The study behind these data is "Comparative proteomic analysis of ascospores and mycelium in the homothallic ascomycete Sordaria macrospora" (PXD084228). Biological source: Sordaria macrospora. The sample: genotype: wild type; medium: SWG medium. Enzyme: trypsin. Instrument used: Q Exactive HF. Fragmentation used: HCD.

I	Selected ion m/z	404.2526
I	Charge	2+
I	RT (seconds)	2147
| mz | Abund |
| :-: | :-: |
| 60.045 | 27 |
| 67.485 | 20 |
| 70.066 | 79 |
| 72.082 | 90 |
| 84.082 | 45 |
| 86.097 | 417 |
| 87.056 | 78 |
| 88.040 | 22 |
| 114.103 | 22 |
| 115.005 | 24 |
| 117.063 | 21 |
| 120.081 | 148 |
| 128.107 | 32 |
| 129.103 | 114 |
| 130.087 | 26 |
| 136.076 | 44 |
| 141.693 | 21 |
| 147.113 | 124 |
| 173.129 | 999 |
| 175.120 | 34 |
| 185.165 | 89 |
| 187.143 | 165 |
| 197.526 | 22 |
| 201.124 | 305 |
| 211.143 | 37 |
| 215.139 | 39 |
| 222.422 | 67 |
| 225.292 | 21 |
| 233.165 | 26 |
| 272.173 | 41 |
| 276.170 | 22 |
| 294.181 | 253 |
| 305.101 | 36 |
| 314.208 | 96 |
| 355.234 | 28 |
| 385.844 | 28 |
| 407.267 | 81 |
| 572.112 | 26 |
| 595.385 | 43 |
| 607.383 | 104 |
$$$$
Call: SLTVIFK
Estimated probability: 90%
Modifications: none | Molecular formula: C39H66N8O10 | Error: +0.6 ppm | Backbone bonds with an ion: 4 of 6 | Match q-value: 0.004 | Protein: DEAD/DEAH box helicase (SMACR_01134, A0A8S8ZM46) | Protein positions: 1774-1780 | Protein's organism: Sordaria macrospora | Neutral mass: 806.491 Da
Marked peaks: y1 +K (147.113); y2 +F (294.181); y3 +I (407.267); y5 +TV (607.383); b2 +SL (201.124); y1-H2O (129.103); y1-NH3 (130.087); y2-H2O (276.170); a1 (60.045); a2 (173.129); LT-CO internal (187.143); LT internal (215.139); LTV internal (314.208); imm(V) (72.082); imm(K-NH3) (84.082); imm(L/I) (86.097); imm(F) (120.081)